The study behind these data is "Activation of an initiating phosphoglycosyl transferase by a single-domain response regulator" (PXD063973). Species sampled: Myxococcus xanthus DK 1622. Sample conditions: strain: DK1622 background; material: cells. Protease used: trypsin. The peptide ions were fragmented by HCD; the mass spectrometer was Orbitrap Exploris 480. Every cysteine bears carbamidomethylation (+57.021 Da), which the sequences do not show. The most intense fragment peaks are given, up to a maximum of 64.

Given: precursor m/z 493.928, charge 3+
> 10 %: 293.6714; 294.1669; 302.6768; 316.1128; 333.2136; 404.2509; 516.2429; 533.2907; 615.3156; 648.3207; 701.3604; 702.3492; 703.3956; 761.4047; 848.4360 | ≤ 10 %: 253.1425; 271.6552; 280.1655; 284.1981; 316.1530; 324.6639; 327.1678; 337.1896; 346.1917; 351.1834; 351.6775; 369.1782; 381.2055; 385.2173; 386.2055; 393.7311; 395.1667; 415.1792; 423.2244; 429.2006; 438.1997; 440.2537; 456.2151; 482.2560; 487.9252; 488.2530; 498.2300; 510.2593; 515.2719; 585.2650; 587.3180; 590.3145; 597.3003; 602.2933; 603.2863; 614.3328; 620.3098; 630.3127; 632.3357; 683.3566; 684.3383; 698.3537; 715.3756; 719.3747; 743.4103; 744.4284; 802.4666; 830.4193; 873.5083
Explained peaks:
m/z 316.1128: DEA internal
m/z 316.1530: y6-NH3++
m/z 324.6639: y6++
m/z 333.2136: y3
m/z 351.1834: b6-H2O++
m/z 351.6775: b6-NH3++
m/z 369.1782: b3-NH3
m/z 381.2055: y7++
m/z 386.2055: b3
m/z 404.2509: y4
m/z 429.2006: LDEA internal
m/z 487.9252: prec-H2O+++
m/z 488.2530: prec-NH3+++
m/z 516.2429: b4-NH3
m/z 533.2907: y5
m/z 614.3328: b5-H2O
m/z 615.3156: b5-NH3
m/z 630.3127: y6-H2O
m/z 632.3357: b5
m/z 648.3207: y6
m/z 701.3604: b6-H2O
m/z 702.3492: b6-NH3
m/z 719.3747: b6
m/z 761.4047: y7
m/z 830.4193: y8-H2O
m/z 848.4360: y8
ID: QKEFVSLDEAVSK, probability 99%
Modifications: none
Molecular formula: C65H106N16O23
Bonds covered: 7 of 12
Protein match: Proline--tRNA ligase (proS, Q1CXV1)
Residues: 376-388
Precursor neutral mass: 1478.762 Da
Order not fixed by the main ion series: Q1-E3, F4-V5, V11-K13
Another precursor seems to contribute: LAVLASEGVK, charge 2, m/z 493.80; its peaks: b3 284.1981, y6 590.3145, y7 703.3956, y8 802.4666, y9 873.5083